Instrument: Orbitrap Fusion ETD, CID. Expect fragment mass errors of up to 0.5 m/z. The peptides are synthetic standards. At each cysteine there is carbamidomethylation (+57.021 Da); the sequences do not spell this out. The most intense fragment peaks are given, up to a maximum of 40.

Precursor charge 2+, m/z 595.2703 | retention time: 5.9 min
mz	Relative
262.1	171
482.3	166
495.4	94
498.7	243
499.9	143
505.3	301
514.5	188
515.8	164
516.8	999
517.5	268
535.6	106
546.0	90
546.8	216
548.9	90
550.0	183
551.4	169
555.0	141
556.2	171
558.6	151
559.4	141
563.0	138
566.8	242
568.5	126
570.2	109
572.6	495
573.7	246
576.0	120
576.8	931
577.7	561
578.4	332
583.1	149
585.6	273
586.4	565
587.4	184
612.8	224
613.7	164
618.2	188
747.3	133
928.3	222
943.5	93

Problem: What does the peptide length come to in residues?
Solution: Number of residues: 10.

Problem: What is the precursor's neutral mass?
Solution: 1188.526 Da, the result of (m/z minus 1.00728) times 2.

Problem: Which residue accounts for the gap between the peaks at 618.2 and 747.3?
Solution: Here the gap is 129.1, a match for glutamate (E) with its residue mass of 129.0.

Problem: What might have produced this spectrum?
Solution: PSEEELQDSR, 0.98

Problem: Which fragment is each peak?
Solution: 262.1 = y2, 505.3 = y4, 618.2 = y5, 747.3 = y6, 546.8 = y9^2+, 928.3 = b8, 586.4 = precursor-H2O^2+